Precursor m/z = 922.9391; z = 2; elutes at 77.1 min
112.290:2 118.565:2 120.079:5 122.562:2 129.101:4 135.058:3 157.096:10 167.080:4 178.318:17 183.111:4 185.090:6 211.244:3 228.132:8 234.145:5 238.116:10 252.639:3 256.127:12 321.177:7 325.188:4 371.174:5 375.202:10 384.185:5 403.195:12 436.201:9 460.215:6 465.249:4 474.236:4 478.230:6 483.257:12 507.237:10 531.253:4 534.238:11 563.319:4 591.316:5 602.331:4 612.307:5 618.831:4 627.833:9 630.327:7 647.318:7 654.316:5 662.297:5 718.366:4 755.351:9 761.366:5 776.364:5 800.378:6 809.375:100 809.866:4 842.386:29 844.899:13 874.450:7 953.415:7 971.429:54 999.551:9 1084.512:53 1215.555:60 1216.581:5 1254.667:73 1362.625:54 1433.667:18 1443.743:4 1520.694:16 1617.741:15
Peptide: VGAPSAFMIESTFADSSK
Certainty: high, 99%
Other candidates: none found
Mods: none
Molecular formula: C81H125N19O28S
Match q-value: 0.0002
Neutral mass: 1843.864 Da
Order taken from the database: V1-G2, S17-K18
Ions assigned:
ion	m/z
y(15)++	809.38
y(11)	1215.56
y(9)	971.43
y(12)	1362.63
y(10)	1084.51
y(8)	842.39
y(13)	1433.67
y(14)	1520.69
y(15)	1617.74
y(16)++	844.90
int. PSAF	403.20
int. APS	256.13
b(6)	483.26
y(10)-NH3++	534.24
y(5)	507.24
b(2)	157.10
int. APS-H2O	238.12
y(4)	436.20
y(7)	755.35
b(3)	228.13
y(3)	321.18
int. PSAFMI	647.32
b(7)	630.33
y(9)-H2O	953.42
b(9)	874.45
int. PS	185.09
y(15)-H2O++	800.38
y(6)	654.32
b(8)	761.37
imm F	120.08
b(7)-H2O	612.31
y(2)	234.15
int. PS-H2O	167.08
a(7)	602.33
b(6)-H2O	465.25
a(2)	129.10
b(4)	325.19

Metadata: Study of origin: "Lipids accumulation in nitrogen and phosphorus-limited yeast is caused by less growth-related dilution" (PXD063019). Organisms in this study: Yarrowia lipolytica and Rhodotorula toruloides. The sample: strain: IFO0880; material: cells; method: label-free data-dependent acquisition, Orbitrap Fusion Lumos. Digest: trypsin. For these spectra the fragmentation method was HCD.